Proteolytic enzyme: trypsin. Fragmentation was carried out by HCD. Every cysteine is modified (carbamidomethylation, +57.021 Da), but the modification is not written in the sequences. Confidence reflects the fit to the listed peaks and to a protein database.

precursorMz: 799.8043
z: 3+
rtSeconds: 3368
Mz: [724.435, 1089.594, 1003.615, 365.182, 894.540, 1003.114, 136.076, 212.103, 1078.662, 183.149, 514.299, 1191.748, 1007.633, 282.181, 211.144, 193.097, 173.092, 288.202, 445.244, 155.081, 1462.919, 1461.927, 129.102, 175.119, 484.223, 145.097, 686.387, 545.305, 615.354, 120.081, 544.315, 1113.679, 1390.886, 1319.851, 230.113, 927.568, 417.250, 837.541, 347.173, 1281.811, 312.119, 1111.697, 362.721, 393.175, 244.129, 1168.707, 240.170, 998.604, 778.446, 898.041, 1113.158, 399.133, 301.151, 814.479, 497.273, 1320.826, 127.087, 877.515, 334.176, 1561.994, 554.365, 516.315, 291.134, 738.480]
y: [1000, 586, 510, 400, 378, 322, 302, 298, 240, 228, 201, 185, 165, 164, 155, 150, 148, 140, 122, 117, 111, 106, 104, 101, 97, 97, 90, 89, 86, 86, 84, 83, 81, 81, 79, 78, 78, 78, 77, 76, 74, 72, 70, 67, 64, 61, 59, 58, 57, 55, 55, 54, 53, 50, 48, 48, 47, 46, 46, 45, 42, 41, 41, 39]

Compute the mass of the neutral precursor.
It comes to 2396.391 Da, via (m/z − 1.00728) × 3.

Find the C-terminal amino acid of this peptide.
Arginine, R.

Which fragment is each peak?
[(175.119, "y1"), (288.202, "y2"), (417.250, "y3"), (514.299, "y4"), (724.435, "y6"), (362.721, "y6++"), (894.540, "y8"), (1007.633, "y9"), (1078.662, "y10"), (1191.748, "y11"), (1319.851, "y12"), (1390.886, "y13"), (1461.927, "y14"), (898.041, "y17++"), (1003.114, "y19++"), (1113.158, "y21++"), (173.092, "b2"), (230.113, "b3"), (393.175, "b4"), (497.273, "y4-NH3"), (877.515, "y8-NH3"), (155.081, "b2-H2O"), (212.103, "b3-H2O"), (145.097, "a2"), (365.182, "a4"), (183.149, "PL-CO internal"), (211.144, "PL internal"), (282.181, "PLA internal"), (334.176, "AYV internal"), (445.244, "YPLA internal"), (544.315, "PLAYV internal"), (615.354, "PLAYVA internal"), (136.076, "Imm-Y"), (1003.615, "y19++ iso1"), (1462.919, "y14 iso1")]

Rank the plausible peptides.
ATGYPLAYVAAKLALGIPLPELR (near certain, 99%)

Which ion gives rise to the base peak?
That peak, m/z 724.435, is y6: the last 6 residues (PLPELR), charge 1+.